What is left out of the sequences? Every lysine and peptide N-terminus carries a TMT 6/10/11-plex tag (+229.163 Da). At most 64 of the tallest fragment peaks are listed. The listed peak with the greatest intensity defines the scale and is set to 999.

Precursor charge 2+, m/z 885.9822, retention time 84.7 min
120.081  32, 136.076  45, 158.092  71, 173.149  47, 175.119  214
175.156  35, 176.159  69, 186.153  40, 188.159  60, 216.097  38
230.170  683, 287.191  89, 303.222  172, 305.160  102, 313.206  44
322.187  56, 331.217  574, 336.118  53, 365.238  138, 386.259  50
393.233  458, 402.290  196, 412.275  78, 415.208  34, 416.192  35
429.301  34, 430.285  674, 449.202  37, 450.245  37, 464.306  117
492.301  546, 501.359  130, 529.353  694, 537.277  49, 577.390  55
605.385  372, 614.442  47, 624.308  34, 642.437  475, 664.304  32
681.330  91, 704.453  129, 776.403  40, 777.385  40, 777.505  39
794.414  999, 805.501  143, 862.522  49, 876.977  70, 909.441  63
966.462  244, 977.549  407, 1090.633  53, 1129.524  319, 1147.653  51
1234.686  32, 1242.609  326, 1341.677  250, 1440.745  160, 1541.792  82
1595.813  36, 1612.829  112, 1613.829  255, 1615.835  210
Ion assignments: 175.119 (y_1 +R), 322.187 (y_2 +F), 450.245 (y_3 +Q), 537.277 (y_4 +S), 624.308 (y_5 +S), 681.330 (y_6 +G), 794.414 (y_7 +L), 909.441 (y_8 +D), 966.462 (y_9 +G), 1129.524 (y_10 +Y), 1242.609 (y_11 +L), 1341.677 (y_12 +V), 1440.745 (y_13 +V), 331.217 (b_1 +T), 430.285 (b_2 +V), 529.353 (b_3 +V), 642.437 (b_4 +L), 805.501 (b_5 +Y), 862.522 (b_6 +G), 977.549 (b_7 +D), 1090.633 (b_8 +L), 1147.653 (b_9 +G), 1234.686 (b_10 +S), 158.092 (y_1-NH3), 305.160 (y_2-NH3), 664.304 (y_6-NH3), 776.403 (y_7-H2O), 777.385 (y_7-NH3), 412.275 (b_2-H2O), 303.222 (a_1), 402.290 (a_2), 501.359 (a_3), 614.442 (a_4), 777.505 (a_5), 876.977 (parent-H2O^2), 216.097 (int(SQ)), 336.118 (int(YGD)), 449.202 (int(LYGD)), 120.081 (F immonium), 136.076 (Y immonium), 230.170 (whole tag)
Best hit: TVVLYGDLGSSQFR (prob. 99%)
PTMs: only the fixed ones
Molecular formula: C77[13C]4H128N19[15N]O24
Precursor error: -0.9 ppm
From protein: UDP-glucose:glycoprotein glucosyltransferase (Uggt, Q09332)
Position in protein: 185-198
Protein's organism: Drosophila melanogaster
Measured neutral mass: 1769.950 Da

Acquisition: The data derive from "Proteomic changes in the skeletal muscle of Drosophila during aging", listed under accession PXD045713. Sample origin: Drosophila melanogaster. Sample conditions: run type: fraction series; strain: w1118; material: thorax (skeletal muscle), male; mixed conditions: age 1 week and 8 weeks; fraction: 2. Protein cleavage by trypsin. The instrument in this experiment was Orbitrap Fusion; ions were fragmented by HCD.